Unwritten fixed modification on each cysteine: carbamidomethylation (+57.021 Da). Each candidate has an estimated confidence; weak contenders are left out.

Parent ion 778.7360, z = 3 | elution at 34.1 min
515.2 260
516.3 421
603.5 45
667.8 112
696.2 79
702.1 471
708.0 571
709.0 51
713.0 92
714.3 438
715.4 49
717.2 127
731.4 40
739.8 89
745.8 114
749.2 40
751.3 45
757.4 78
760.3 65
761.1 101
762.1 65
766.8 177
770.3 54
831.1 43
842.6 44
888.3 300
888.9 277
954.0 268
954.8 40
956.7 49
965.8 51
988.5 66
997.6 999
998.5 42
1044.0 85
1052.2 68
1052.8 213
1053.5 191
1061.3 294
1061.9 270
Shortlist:
* VLQSMDQVVENANALTAQM[Oxidation]KK (prob. 90%)
Mods: oxidation on M19
Chemical formula: C97H168N28O34S2
Calculated monoisotopic mass: 2333.1719 Da
Taxon: Trichococcus patagoniensis
Neutral mass: 2333.186 Da
Labelled peaks:
667.8	y12++
717.2	y13++
766.8	y14++
831.1	y15++
888.3	y16++
954.0	y17++
997.6	y18++
1061.9	y19++
708.0	y19+++
745.8	y20+++

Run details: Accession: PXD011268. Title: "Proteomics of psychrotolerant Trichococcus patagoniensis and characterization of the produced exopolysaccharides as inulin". Species: Trichococcus patagoniensis. Conditions of this sample: strain: DSM 18806T; material: cells; treatment: growth at 30 °C; extract: French press lysate, in-gel tryptic digest; fraction: gel slice b. The peptides result from digestion with trypsin. The fragmentation method was CID, and the measurements were made on LTQ Orbitrap. Fragments were measured at unit resolution, so match them within 0.5 m/z.